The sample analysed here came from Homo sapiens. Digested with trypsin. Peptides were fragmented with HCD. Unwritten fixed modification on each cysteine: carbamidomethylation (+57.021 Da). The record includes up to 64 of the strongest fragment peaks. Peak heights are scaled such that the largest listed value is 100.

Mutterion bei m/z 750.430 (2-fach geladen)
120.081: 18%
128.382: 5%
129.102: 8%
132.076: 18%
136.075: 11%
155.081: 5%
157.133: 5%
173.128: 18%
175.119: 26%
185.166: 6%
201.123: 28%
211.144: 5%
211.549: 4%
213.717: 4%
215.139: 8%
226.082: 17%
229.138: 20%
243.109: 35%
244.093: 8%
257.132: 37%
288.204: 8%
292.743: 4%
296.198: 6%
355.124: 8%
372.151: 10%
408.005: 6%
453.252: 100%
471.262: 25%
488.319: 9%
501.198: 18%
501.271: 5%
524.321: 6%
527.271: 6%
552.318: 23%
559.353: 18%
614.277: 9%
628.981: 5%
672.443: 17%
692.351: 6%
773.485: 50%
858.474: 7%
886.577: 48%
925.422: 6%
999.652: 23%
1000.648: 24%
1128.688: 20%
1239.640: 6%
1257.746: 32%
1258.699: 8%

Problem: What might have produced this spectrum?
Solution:
  NQEQ[Deamidated]LLTLASILR 90%

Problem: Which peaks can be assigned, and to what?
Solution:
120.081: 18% [none]
128.382: 5% [none]
129.102: 8% [none]
132.076: 18% [none]
136.075: 11% [none]
155.081: 5% [none]
157.133: 5% [none]
173.128: 18% [int. SI-CO]
175.119: 26% [y1]
185.166: 6% [none]
201.123: 28% [int. SI]
211.144: 5% [none]
211.549: 4% [none]
213.717: 4% [none]
215.139: 8% [int. LT]
226.082: 17% [b2-NH3]
229.138: 20% [none]
243.109: 35% [b2]
244.093: 8% [none]
257.132: 37% [none]
288.204: 8% [y2]
292.743: 4% [none]
296.198: 6% [none]
355.124: 8% [b3-NH3]
372.151: 10% [b3]
408.005: 6% [none]
453.252: 100% [none]
471.262: 25% [none]
488.319: 9% [y4]
501.198: 18% [b4]
501.271: 5% [none]
524.321: 6% [none]
527.271: 6% [none]
552.318: 23% [none]
559.353: 18% [y5]
614.277: 9% [b5]
628.981: 5% [none]
672.443: 17% [y6]
692.351: 6% [none]
773.485: 50% [y7]
858.474: 7% [none]
886.577: 48% [y8]
925.422: 6% [none]
999.652: 23% [y9]
1000.648: 24% [y9 isotope]
1128.688: 20% [y10]
1239.640: 6% [none]
1257.746: 32% [y11]
1258.699: 8% [none]

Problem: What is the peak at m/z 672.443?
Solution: At m/z 672.443: y6, corresponding to the last 6 residues (LASILR), charge 1+.

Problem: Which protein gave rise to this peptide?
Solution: Heme-binding protein 2 (HEBP2, Q9Y5Z4), residues 151 to 163.

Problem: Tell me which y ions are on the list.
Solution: y1, y2, y4, y5, y6, y7, y8, y9, y10 and y11.